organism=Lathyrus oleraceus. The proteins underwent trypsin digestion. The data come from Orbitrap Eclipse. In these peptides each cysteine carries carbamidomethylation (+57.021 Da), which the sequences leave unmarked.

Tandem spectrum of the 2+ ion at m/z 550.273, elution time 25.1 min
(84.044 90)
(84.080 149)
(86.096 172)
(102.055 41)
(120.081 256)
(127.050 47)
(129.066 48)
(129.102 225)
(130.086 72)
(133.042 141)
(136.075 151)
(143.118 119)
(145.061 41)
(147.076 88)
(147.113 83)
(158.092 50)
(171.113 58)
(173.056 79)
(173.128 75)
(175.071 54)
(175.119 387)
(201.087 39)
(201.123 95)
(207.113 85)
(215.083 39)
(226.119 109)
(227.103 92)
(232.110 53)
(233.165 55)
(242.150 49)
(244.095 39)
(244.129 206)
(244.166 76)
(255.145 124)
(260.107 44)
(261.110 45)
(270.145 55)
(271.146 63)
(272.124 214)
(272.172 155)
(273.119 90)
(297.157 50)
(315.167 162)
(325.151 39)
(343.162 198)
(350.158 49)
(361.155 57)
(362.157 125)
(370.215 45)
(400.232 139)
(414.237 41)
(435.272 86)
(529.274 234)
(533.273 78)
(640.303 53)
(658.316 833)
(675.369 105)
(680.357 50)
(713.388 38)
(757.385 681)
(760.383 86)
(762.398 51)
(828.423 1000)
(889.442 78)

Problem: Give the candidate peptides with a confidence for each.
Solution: N[Deamidated]GVAVEEQPR
Probability: 98%

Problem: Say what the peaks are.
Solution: y1 at 175.119; y2 at 272.172; y3 at 400.232; y4 at 529.274; y5 at 658.316; y6 at 757.385; y7 at 828.423; b2 at 173.056; b3 at 272.124; b4 at 343.162; y1-NH3 at 158.092; y2-NH3 at 255.145; y5-H2O at 640.303; b4-H2O at 325.151; a2 at 145.061; a3 at 244.129; a4 at 315.167; int VA-CO at 143.118; int VA at 171.113; int QP at 226.119; imm E-H2O at 84.044; imm E at 102.055

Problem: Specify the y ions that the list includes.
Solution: y1, y2, y3, y4, y5, y6 and y7.

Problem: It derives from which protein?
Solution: DNA-binding protein SMUBP-2 (KIW84_063217, A0A9D4WAK4, Pisum sativum), residues 76 to 85.

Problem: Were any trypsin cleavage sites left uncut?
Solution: No.

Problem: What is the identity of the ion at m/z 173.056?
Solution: The ion at m/z 173.056 is b2, corresponding to the first 2 residues (NG), charge 1+.